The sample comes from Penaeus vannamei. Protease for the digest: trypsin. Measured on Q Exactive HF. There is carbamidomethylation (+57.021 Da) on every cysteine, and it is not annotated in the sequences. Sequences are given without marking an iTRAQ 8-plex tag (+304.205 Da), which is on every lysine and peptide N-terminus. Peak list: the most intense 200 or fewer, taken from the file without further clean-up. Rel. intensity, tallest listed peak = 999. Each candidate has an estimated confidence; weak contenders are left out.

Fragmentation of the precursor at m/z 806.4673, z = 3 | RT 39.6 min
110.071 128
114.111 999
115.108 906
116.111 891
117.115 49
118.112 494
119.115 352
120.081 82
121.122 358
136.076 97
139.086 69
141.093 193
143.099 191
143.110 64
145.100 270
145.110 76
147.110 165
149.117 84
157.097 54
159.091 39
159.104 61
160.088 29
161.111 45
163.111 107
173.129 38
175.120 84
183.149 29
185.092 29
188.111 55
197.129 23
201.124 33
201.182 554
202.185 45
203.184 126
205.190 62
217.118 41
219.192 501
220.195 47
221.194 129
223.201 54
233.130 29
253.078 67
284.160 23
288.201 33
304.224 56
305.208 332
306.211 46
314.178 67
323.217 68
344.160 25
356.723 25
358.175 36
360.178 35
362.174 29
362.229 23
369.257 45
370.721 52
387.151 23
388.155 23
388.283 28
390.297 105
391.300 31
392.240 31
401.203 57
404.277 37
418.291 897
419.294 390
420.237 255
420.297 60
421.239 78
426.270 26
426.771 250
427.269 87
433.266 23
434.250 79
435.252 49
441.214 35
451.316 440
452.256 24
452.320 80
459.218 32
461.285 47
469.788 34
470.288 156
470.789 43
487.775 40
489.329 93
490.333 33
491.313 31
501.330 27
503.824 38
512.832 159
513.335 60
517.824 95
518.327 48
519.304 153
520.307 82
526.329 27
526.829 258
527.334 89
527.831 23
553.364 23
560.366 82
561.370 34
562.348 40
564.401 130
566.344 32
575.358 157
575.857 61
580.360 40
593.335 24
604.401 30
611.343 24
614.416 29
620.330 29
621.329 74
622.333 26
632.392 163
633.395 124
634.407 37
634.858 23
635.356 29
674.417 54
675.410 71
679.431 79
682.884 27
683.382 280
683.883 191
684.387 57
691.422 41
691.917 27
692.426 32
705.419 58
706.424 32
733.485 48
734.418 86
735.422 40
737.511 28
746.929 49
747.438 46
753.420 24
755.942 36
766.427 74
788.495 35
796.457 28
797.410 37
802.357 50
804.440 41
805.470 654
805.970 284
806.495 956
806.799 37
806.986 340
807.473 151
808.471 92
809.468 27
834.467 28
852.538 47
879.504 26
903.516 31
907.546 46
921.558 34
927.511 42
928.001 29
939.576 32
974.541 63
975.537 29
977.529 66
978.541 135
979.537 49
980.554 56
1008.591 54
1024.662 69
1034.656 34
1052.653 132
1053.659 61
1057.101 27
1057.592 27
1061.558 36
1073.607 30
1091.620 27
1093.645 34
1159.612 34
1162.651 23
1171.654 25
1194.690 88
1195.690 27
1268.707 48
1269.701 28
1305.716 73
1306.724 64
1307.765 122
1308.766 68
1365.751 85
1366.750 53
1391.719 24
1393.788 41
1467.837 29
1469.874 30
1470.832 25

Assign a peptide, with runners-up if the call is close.
  KDSLPPYTVEDLK (0.99)

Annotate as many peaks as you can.
114.111,reporter
115.108,reporter
116.111,reporter
117.115,reporter
118.112,reporter
119.115,reporter
121.122,reporter
136.076,imm. Y
358.175,internal PPY
369.257,b1^2+
426.771,b2^2+
427.269,b2^2+ isotope
451.316,y1
452.320,y1 isotope
461.285,b3-H2O^2+
470.288,b3^2+
470.789,b3^2+ isotope
517.824,b4-H2O^2+
518.327,b4-H2O^2+ isotope
526.829,b4^2+
527.334,b4^2+ isotope
527.831,b4^2+ 2nd isotope
564.401,y2
566.344,b5-H2O^2+
575.358,b5^2+
575.857,b5^2+ isotope
634.858,y8^2+
635.356,y8^2+ isotope
679.431,y3
683.382,y9^2+
683.883,y9^2+ isotope
684.387,y9^2+ 2nd isotope
705.419,b7^2+
737.511,b1
746.929,b8-H2O^2+
755.942,b8^2+
796.457,b9-H2O^2+
852.538,b2
907.546,y5
921.558,b3-H2O
927.511,b11^2+
939.576,b3
1008.591,y6
1024.662,a4
1034.656,b4-H2O
1052.653,b4
1053.659,b4 isotope
1171.654,y7
1268.707,y8
1269.701,y8 isotope
1365.751,y9
1366.750,y9 isotope

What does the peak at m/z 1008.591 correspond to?
The signal at m/z 1008.591 is annotated y6: the last 6 residues (TVEDLK), charge 1+.

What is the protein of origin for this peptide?
Hemocyanin subunit L2 (C7M84_018733, A0A423SGU8), residues 59 to 71; the same sequence is also encoded elsewhere (other genes: 5).